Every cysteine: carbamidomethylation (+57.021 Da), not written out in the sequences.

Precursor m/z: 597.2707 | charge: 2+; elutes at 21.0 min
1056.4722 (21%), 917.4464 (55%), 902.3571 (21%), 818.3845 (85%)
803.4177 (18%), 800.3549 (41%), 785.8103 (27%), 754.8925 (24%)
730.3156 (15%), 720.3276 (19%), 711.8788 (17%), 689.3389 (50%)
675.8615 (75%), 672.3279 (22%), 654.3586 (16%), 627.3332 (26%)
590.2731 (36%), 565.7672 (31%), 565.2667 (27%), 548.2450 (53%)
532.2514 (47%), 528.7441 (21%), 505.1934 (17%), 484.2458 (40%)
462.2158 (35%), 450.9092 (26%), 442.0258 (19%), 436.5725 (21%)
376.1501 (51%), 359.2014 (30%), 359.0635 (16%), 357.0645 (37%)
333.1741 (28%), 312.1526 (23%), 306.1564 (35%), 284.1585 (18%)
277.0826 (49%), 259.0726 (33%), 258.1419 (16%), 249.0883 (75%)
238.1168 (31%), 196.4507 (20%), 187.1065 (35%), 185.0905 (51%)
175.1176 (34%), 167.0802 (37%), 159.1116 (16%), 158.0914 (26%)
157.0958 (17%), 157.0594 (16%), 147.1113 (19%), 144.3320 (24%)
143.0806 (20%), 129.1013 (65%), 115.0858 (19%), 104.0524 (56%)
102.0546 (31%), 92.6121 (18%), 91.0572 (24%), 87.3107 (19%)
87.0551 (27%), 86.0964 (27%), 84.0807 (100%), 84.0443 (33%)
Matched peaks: [(147.1113, "y1 +K"), (333.1741, "y3 +GE"), (462.2158, "y4 +E"), (590.2731, "y5 +Q"), (689.3389, "y6 +V"), (818.3845, "y7 +E"), (917.4464, "y8 +V"), (277.0826, "b2 +M[+15.9949]E"), (376.1501, "b3 +V"), (505.1934, "b4 +E"), (129.1013, "y1-H2O"), (258.1419, "y2-H2O"), (259.0726, "b2-H2O"), (312.1526, "b3-CH4SO"), (249.0883, "a2"), (565.2667, "precursor-CH4SO++"), (84.0443, "immonium E-H2O"), (84.0807, "immonium K-NH3"), (102.0546, "immonium E"), (104.0524, "immonium M"), (565.7672, "precursor-CH4SO++ isotope")]
Putative peptide: M[+15.9949]EVEVQEGEK 99%
PTMs: oxidation on M1; Calculated monoisotopic mass: 1192.5282 Da; Mass error: -1.1 ppm; Matched intensity: 44%; Source protein: 26S proteasome non-ATPase regulatory subunit 1 (PSMD1, A0A671Z475); Protein positions: 884-893; Taxon: Sparus aurata; Precursor neutral mass: 1192.527 Da; Order not shown by the fragments: M1-E2, G8-E9

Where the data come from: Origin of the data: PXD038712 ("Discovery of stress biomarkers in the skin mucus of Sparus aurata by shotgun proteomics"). Organism: Sparus aurata. The sample: material: skin mucus; treatment: hypoxia. Digested with trypsin. What were the spectra measured on? Q Exactive.